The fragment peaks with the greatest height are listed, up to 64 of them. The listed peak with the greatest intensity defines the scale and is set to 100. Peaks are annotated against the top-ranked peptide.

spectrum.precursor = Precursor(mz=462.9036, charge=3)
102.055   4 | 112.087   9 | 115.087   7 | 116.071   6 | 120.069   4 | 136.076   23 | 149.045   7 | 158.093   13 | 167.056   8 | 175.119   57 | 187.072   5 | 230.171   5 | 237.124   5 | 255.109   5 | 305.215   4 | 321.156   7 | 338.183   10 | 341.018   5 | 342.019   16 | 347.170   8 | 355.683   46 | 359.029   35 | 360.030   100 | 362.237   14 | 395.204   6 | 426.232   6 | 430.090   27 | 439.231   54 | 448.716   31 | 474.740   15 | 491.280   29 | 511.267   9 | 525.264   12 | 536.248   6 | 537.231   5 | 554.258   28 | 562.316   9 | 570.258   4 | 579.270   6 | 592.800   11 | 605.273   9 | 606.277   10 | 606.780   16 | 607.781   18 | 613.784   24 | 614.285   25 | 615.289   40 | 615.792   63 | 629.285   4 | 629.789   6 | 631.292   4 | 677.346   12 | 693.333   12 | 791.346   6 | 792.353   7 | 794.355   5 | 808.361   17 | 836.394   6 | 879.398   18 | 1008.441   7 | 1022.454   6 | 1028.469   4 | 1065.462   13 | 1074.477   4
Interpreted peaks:
175.119 → y1
439.231 → y3
355.683 → y5++
448.716 → y7++
491.280 → b2
554.258 → y4
136.076 → Y immonium
879.398 → y7-NH3
808.361 → y6-NH3
474.740 → b6++
362.237 → b1
158.093 → y1-NH3
525.264 → b7++
693.333 → y5-NH3
677.346 → b4
338.183 → y2
562.316 → b3
112.087 → R-NH3 immonium
347.170 → y5-NH3++
1008.441 → y8-NH3
321.156 → y2-NH3
536.248 → y4-H2O
187.072 → int AD
537.231 → y4-NH3
102.055 → E immonium
305.215 → whole tag
Potential peptides:
1. (tmtpro)-GEADRDTYR 0.99
Chemical formula: C51[13C]7H92N16[15N]2O21 | Monoisotopic mass: 1385.6860 Da | Bond coverage: 8 of 8 | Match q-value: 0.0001 | Residues whose order the peaks leave open: none

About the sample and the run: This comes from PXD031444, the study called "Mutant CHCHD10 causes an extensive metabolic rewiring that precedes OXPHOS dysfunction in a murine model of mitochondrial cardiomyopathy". The sample material stems from Mus musculus. Recorded for this sample: material: heart. Protease: trypsin. Instrument used: Orbitrap Fusion Lumos. Fragmentation used: HCD.